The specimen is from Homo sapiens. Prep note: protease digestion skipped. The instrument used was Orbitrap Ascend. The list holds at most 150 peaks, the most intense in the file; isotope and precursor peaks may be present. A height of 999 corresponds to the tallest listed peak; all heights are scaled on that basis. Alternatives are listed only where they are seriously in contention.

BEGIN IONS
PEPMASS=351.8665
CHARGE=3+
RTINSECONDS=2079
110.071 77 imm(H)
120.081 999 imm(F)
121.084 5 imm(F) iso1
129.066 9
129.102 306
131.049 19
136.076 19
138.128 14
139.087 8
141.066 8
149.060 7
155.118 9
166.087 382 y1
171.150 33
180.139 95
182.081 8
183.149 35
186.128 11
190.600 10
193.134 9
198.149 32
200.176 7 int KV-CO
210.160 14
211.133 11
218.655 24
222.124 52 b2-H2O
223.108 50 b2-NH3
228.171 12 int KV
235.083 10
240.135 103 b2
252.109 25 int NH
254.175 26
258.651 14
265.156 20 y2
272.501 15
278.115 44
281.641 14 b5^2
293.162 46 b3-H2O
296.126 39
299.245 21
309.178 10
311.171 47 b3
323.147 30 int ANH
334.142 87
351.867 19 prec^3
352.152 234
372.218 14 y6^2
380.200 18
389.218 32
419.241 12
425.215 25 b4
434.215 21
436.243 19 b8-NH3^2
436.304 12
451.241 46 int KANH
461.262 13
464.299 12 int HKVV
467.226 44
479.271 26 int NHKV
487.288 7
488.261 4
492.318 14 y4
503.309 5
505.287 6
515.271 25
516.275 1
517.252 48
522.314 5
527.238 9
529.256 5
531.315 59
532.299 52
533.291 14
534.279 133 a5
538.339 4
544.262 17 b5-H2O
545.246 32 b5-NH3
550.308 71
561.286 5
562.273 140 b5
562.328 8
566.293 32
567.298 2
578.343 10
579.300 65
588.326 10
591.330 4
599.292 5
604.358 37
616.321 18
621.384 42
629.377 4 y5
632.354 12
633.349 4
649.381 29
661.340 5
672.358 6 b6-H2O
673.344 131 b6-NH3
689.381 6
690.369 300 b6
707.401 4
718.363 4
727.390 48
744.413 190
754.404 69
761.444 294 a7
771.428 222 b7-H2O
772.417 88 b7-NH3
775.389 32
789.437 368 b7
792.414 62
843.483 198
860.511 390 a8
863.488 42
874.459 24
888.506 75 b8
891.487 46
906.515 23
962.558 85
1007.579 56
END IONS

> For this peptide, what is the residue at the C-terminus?
Phenylalanine, i.e. F.

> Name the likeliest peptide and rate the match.
[Gln->pyro-Glu]-QKANHKVVF
Confidence in the match: firm

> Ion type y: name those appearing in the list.
y1, y2, y4, y5 and y6.

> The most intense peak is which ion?
The peak at m/z 120.081 is assigned to imm(F), which represents the immonium ion of phenylalanine.